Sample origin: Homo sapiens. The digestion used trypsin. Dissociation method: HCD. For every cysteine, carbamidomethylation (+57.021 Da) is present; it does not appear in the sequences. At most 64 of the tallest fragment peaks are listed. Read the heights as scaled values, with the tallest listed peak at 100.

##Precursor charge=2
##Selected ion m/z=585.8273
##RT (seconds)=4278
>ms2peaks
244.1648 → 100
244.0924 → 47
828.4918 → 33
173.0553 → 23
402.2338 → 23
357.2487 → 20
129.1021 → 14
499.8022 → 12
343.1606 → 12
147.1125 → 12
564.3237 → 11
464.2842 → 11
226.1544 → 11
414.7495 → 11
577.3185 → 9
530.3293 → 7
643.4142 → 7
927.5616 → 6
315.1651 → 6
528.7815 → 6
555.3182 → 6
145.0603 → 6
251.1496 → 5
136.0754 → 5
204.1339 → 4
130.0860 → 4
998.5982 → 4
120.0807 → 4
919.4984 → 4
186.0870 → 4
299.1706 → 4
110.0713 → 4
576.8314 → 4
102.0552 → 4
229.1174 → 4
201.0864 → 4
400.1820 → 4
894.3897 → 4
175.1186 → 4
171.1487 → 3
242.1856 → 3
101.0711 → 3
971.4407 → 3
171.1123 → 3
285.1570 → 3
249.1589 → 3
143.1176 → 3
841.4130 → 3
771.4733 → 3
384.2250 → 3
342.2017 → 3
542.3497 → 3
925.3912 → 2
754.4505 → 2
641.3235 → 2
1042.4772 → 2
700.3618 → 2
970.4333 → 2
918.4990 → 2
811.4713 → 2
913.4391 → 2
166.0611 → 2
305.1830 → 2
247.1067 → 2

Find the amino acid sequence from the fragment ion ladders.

Precursor m/z 585.8273 at 2+ works out to 1169.640 Da neutral mass.

From a start of water plus a proton (19.018), the y ions read from the C-terminal end:
y1 147.1125: +128.0947 = K
y2 204.1339: +57.0214 = G
y3 305.1830: +101.0491 = T
y4 402.2338: +97.0508 = P
y5 530.3293: +128.0955 = K
y6 643.4142: +113.0849 = L/I
y7 771.4733: +128.0591 = Q
y8 828.4918: +57.0185 = G
y9 927.5616: +99.0698 = V
y10 998.5982: +71.0366 = A
MH+ exceeds the last y ion by 172.05, corresponding to a gap, perhaps D + G

From the N-terminus, the b series, with one proton (1.007) as its origin:
b(n) 173.0553: +172.0480 = a gap, perhaps D + G
b(n) 244.0924: +71.0371 = A
b(n) 343.1606: +99.0682 = V
b(n) 400.1820: +57.0214 = G
b(n) 641.3235: +241.1415 = a gap, perhaps L/I + Q

What the steps support is {172.0480}AVGQLKPTGK; they leave the rest open. Each L may be isoleucine.

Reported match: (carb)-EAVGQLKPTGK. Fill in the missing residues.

- (carb)-E: calculated 172.048, observed 172.0480
Calculated mass 1169.640 Da; observed 1169.640 Da.

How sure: confident
Marked peaks: 147.1125: y1, 204.1339: y2, 305.1830: y3, 402.2338: y4, 530.3293: y5, 643.4142: y6, 771.4733: y7, 828.4918: y8, 414.7495: y8(2+), 927.5616: y9, 464.2842: y9(2+), 998.5982: y10, 499.8022: y10(2+), 173.0553: b1, 244.0924: b2, 343.1606: b3, 400.1820: b4, 641.3235: b6, 129.1021: y1-H2O, 130.0860: y1-NH3, 384.2250: y4-H2O, 754.4505: y7-NH3, 811.4713: y8-NH3, 145.0603: a1, 315.1651: a3, 577.3185: parent-NH3(2+), 143.1176: int(AV-CO), 171.1123: int(AV), 186.0870: int(GQ), 226.1544: int(KP), 242.1856: int(LK), 285.1570: int(VGQ), 299.1706: int(GQL), 101.0711: Imm-Q, 102.0552: Imm-E